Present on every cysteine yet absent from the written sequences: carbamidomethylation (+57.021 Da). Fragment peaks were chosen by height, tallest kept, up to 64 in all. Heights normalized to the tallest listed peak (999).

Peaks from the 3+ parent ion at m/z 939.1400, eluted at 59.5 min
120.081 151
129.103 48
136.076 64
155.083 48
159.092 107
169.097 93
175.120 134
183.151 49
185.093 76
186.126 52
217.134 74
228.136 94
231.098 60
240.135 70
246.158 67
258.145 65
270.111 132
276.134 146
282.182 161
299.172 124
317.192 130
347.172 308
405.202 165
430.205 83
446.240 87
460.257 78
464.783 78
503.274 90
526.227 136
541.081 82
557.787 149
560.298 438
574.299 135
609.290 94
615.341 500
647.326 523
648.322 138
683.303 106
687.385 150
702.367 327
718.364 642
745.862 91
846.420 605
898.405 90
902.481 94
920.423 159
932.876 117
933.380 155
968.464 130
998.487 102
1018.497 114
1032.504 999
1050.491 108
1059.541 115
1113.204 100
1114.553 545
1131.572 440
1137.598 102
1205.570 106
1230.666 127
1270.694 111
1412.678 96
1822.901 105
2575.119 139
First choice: FQAVQISGLDPNGEQVVWQASGWAAR at M+1 (confidence 90%)
Modified residues: none
Explained intensity: 57%
Protein match: Peptide deformylase, mitochondrial (PDF, Q9HBH1)
Position in protein: 185-210
Fragment ions: y9 = 1032.50; y7 = 718.36; y8 = 846.42; y10-NH3 = 1114.55; y6 = 647.33; y10 = 1131.57; y5 = 560.30; b3 = 347.17; immonium F = 120.08; b6 = 687.39; b2 = 276.13; PNGEQ internal = 526.23; b5 = 574.30; y1 = 175.12; y3 = 317.19; QAV internal = 299.17; b10 = 1059.54; immonium W = 159.09; VQ internal = 228.14; y4 = 503.27; b4 = 446.24; ISG-H2O internal = 240.14; y2 = 246.16; ISG internal = 258.15

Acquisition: Sample from Homo sapiens. Enzyme used for proteolysis: trypsin. Fragmented by HCD.